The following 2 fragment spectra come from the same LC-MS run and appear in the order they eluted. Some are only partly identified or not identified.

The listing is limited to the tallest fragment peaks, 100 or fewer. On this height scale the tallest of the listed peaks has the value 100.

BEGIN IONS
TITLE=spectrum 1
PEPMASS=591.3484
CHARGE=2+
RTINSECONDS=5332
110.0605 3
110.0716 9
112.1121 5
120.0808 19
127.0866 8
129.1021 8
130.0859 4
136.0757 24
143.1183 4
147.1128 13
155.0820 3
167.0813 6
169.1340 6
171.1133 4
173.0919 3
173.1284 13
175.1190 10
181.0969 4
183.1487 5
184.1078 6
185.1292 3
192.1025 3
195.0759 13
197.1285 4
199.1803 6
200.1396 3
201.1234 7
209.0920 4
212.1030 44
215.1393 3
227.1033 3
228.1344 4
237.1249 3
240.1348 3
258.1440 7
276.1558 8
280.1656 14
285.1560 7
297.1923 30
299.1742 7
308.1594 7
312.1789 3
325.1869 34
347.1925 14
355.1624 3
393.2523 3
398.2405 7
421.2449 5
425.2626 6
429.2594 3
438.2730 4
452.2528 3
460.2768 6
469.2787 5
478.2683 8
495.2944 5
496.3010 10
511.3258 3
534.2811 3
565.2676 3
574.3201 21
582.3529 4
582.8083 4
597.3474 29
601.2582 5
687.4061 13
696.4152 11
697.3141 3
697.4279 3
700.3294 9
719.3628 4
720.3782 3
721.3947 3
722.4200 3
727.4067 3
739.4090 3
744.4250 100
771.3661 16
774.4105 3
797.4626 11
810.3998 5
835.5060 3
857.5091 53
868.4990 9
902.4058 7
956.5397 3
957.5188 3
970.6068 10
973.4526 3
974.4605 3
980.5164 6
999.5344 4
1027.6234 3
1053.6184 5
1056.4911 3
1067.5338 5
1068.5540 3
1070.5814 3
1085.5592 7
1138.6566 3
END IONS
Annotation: y1 147.1128, y3 347.1925, y4 460.2768, y7 744.4250, y8^2+ 421.2449, b2 228.1344, b4 438.2730, b7 722.4200, b8 835.5060, y1-H2O 129.1021, y1-NH3 130.0859, y2-NH3 201.1234, a2 200.1396, internal NLG 285.1560, internal NIP 325.1869, internal NLGI 398.2405, internal PNLGI 495.2944
Best match: LNIPNLGIEAK 0.50

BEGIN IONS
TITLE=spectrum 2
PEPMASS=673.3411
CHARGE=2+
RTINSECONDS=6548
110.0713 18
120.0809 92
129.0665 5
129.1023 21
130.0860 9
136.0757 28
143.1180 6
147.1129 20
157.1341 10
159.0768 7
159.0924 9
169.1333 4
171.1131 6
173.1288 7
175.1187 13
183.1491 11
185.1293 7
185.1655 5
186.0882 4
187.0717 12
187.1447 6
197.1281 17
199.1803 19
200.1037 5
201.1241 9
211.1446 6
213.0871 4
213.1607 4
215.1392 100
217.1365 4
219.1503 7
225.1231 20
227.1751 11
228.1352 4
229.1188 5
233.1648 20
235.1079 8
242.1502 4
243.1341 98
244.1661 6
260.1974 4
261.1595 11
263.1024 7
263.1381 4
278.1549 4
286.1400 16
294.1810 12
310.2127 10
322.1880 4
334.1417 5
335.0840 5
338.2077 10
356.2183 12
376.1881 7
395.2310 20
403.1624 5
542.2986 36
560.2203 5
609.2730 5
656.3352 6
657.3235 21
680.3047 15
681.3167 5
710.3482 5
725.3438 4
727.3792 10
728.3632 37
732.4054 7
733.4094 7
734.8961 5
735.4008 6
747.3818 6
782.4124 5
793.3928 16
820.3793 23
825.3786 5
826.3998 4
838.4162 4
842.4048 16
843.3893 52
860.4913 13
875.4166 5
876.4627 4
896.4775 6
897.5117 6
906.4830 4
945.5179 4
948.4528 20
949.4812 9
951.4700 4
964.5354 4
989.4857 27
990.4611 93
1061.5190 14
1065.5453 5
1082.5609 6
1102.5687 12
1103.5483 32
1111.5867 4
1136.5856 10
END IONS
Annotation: y1 147.1129, y2 261.1595, y3 376.1881, y8 945.5179, b2 229.1188, b3 286.1400, b6 657.3235, b7 728.3632, y1-H2O 129.1023, y1-NH3 130.0860, b7-H2O 710.3482, a2 201.1241
Best match: VEGDQKAKNDNK 0.60

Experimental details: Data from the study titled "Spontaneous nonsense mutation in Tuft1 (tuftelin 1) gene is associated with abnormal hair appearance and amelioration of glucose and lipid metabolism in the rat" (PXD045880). The specimen is from Rattus norvegicus. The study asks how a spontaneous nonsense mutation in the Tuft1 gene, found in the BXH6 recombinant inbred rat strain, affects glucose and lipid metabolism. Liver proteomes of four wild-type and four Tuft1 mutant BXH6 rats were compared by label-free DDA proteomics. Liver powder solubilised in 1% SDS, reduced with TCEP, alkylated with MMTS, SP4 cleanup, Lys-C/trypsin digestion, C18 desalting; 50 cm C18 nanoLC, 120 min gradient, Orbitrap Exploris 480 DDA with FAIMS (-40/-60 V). Sample conditions: strain: BXH6 recombinant inbred; material: liver; genotype: wild type. Protease for the digest: trypsin. Instrument: Orbitrap Exploris 480; fragmentation: HCD.